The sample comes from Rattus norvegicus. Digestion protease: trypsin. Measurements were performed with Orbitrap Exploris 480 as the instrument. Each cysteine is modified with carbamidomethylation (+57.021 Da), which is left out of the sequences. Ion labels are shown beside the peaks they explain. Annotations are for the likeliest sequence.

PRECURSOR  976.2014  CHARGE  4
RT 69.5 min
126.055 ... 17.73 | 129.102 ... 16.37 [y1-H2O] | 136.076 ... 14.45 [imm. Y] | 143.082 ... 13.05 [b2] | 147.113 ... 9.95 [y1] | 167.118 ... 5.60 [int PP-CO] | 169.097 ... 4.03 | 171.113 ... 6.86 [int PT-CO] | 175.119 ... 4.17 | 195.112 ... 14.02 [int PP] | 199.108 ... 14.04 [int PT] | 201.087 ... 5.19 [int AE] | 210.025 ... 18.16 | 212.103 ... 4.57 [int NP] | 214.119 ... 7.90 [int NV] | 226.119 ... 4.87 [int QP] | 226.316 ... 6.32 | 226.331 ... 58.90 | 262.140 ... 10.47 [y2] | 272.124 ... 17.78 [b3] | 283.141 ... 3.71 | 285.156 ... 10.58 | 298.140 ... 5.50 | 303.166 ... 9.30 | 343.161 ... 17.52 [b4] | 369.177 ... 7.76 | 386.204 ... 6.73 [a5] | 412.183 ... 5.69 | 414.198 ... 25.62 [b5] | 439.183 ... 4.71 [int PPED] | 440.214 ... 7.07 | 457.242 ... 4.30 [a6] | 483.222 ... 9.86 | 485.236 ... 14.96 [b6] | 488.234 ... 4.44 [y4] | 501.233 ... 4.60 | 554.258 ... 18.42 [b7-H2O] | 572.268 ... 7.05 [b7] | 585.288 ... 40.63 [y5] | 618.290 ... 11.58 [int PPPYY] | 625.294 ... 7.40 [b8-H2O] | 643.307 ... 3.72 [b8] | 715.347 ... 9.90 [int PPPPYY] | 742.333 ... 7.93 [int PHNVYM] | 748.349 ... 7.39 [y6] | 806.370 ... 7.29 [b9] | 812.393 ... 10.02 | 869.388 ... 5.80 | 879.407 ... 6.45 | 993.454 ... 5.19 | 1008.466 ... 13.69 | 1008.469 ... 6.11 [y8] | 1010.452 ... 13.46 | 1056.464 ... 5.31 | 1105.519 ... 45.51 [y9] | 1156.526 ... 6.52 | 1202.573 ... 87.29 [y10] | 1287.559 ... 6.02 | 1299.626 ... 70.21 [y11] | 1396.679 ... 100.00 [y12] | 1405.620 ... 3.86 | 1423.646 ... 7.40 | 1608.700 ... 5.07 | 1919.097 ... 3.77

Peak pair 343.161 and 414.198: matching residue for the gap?
A residue mass of 71.037, that of alanine (A), matches the observed gap of 71.037.

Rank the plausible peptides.
AAEAAASAYYNPGNPHNVYMPTSQPPPPPYYPPEDK 99%

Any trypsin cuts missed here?
No missed sites.

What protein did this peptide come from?
WW domain-binding protein 2 (Wbp2, Q8R478), residues 224 to 259.

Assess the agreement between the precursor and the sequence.
Calculated m/z 976.2005 implies an error of +0.9 ppm.